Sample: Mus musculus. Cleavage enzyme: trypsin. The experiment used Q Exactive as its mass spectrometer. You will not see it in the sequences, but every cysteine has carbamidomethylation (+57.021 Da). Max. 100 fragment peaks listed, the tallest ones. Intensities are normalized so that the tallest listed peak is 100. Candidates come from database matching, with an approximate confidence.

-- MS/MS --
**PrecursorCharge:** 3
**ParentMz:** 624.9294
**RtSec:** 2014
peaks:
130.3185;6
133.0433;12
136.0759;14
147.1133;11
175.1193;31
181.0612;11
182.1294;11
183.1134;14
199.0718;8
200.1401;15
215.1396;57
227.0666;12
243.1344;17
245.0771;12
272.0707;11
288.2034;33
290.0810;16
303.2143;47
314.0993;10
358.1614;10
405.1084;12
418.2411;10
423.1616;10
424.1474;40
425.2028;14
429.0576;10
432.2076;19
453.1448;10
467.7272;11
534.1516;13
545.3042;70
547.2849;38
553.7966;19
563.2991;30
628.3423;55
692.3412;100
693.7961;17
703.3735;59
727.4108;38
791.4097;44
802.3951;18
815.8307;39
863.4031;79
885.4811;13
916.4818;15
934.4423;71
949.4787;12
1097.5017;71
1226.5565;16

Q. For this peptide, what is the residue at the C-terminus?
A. Lysine, written K.

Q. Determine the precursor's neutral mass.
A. (m/z − 1.00728) × 3 = 1871.766 Da.

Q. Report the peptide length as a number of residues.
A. 15 residues.

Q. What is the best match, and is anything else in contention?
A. LEDECEYACGVEDRK
Estimated probability: 99%

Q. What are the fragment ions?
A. 863.4031 [y(7)]; 934.4423 [y(8)]; 1097.5017 [y(9)]; 703.3735 [y(6)]; 215.1396 [a(2)]; 628.3423 [y(5)-H2O]; 303.2143 [y(2)]; 815.8307 [y(13)++]; 547.2849 [y(4)]; 432.2076 [y(7)++]; 243.1344 [b(2)]; 693.7961 [y(11)++]; 290.0810 [int. EC]; 1226.5565 [y(10)]; 136.0759 [immonium Y]; 534.1516 [int. EDEC]; 245.0771 [int. ED]; 227.0666 [int. ED-H2O]; 133.0433 [immonium C(cam)]; 405.1084 [int. DEC]; 272.0707 [int. EC-H2O]; 467.7272 [y(8)++]; 147.1133 [y(1)]; 453.1448 [int. CEY]; 418.2411 [y(3)]; 358.1614 [b(3)]